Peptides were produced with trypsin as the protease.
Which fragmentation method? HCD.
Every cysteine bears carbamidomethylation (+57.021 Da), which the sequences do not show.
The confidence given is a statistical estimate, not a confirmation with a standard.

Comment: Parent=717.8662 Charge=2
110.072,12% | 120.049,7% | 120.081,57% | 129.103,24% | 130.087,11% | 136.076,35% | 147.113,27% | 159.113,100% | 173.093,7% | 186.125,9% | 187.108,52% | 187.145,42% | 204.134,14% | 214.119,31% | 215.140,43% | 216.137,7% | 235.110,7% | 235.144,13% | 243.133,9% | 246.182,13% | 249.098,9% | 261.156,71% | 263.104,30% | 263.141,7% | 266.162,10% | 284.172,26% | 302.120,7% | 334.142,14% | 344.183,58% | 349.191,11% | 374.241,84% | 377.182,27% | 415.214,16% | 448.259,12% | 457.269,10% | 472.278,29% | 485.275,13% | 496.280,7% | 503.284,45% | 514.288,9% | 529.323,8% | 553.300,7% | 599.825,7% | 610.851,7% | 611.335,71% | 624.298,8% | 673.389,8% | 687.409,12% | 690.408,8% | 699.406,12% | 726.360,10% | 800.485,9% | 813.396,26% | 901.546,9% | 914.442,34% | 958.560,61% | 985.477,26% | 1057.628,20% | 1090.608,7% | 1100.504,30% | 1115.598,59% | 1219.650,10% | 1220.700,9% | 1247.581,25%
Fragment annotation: 147.113 = y1, 690.408 = y6, 1115.598 = y10, 173.093 = b2, 129.103 = y1-18, 130.087 = y1-17, 673.389 = y6-17, 302.120 = b3-18
Shortlist:
1) ATM(+15.99)PNDVLEVTTK (confidence 0.40)
2) anything else (confidence 0.60)